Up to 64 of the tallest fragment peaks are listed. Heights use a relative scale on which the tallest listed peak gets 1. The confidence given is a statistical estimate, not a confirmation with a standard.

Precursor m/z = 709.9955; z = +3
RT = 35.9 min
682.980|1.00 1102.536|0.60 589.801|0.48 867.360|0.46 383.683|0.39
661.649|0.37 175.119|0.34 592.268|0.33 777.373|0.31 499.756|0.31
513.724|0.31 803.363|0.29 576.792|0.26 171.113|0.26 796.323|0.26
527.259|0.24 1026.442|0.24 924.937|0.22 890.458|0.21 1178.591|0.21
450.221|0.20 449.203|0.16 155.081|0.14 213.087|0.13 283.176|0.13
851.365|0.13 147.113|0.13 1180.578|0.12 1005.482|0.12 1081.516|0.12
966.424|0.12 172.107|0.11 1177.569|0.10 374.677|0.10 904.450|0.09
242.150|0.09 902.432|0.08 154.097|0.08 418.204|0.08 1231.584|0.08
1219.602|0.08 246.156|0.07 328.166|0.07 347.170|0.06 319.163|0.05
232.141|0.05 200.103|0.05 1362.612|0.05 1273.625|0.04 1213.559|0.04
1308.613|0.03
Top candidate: EGTRGHQMEPDLSEEVSAR (90%)
Modified residues: none | Calculated monoisotopic mass: 2126.9651 Da | Error: -0.2 ppm | Protein's organism: Mus musculus | Observed mass: 2126.965 Da | Order not fixed by the main ion series: E1-Q7, S13-S17
Peak labels: y1 (175.119) | y2 (246.156) | b7-H2O++ (374.677) | b7++ (383.683) | b8++ (449.203) | b9++ (513.724) | y7 (777.373) | y8 (890.458) | y9 (1005.482) | b9 (1026.442) | y10 (1102.536) | y11-H2O (1213.559) | y11 (1231.584) | y12 (1362.612)

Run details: Organism: Mus musculus. The peptides result from digestion with trypsin. MS/MS on Q Exactive HF-X, fragmentation by HCD.